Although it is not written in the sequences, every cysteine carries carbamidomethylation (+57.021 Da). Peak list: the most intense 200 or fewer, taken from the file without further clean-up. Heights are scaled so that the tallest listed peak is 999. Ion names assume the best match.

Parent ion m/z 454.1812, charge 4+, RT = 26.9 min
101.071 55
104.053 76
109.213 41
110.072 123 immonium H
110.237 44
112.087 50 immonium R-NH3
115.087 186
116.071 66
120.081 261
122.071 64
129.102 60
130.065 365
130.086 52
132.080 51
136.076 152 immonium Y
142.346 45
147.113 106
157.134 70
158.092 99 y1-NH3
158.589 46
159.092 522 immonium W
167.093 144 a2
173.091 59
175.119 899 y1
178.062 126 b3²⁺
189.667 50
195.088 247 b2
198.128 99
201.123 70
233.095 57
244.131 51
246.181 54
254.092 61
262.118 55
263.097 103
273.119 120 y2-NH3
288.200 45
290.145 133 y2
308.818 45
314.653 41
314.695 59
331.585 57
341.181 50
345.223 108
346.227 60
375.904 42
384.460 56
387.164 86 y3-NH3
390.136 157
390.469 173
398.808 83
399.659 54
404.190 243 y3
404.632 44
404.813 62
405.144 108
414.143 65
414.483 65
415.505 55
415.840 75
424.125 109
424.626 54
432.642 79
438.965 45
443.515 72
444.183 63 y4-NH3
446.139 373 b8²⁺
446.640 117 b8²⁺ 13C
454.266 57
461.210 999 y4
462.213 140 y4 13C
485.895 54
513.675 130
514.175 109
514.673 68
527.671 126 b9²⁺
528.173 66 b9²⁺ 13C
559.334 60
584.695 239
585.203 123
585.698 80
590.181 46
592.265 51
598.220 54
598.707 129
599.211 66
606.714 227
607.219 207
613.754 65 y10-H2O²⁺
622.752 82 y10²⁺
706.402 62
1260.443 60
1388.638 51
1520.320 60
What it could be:
1) GHCNTPGEYWLGNDR with a calcium ion in place of two protons (+37.947 Da); the site is not settled: very likely, 90%

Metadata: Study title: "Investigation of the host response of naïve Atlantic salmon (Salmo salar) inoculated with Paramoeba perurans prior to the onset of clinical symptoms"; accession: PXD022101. The material is from Salmo salar. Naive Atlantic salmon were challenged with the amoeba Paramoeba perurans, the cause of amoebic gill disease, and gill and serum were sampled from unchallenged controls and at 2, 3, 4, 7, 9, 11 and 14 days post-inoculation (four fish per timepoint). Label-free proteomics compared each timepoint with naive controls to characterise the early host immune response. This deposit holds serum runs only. Conditions of this sample: material: blood serum. Proteins were proteolysed with trypsin. MS/MS on Q Exactive, fragmentation by HCD.